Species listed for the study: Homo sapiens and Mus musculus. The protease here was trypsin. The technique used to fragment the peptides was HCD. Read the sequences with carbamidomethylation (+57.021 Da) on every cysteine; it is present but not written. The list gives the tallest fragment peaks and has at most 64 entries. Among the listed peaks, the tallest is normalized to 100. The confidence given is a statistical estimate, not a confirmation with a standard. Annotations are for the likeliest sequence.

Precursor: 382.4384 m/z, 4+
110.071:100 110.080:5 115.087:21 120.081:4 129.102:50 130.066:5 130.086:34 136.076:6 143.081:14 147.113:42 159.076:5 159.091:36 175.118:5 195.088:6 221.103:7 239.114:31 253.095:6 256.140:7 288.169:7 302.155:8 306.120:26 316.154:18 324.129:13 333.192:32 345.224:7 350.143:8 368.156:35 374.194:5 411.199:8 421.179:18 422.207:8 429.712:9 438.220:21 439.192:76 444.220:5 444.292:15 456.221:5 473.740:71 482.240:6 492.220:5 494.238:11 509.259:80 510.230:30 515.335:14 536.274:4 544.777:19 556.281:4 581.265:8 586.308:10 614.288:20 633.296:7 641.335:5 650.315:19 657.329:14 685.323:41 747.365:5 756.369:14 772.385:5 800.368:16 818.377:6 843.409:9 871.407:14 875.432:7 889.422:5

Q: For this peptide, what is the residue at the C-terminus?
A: That is lysine (K).

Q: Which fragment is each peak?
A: y1 +K 147.113, y2 +W 333.192, y5²⁺ +REE 374.194, y6 +Q 875.432, y6²⁺ 438.220, y7²⁺ +A 473.740, y8²⁺ +A 509.259, y9²⁺ +A 544.777, b2 +HT 239.114, b3 +E 368.156, b4 +A 439.192, b5 +A 510.230, b6 +A 581.265, y1-H2O 129.102, y1-NH3 130.086, y3-H2O 444.220, y6-NH3²⁺ 429.712, b2-H2O 221.103, b3-H2O 350.143, b4-H2O 421.179, b5-H2O 492.220, a4 411.199, internal-AA-CO 115.087, internal-AA 143.081, Imm-H 110.071, Imm-W 159.091

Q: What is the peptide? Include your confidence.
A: {"HTEAAAAQREEWK": "99%"}

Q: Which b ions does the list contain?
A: b2, b3, b4, b5 and b6.

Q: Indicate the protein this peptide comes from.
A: Heterogeneous nuclear ribonucleoprotein D0 (Hnrnpd, Q60668, Mus musculus), residues 86 to 98.

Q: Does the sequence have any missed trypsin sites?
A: The count is 1, after R9.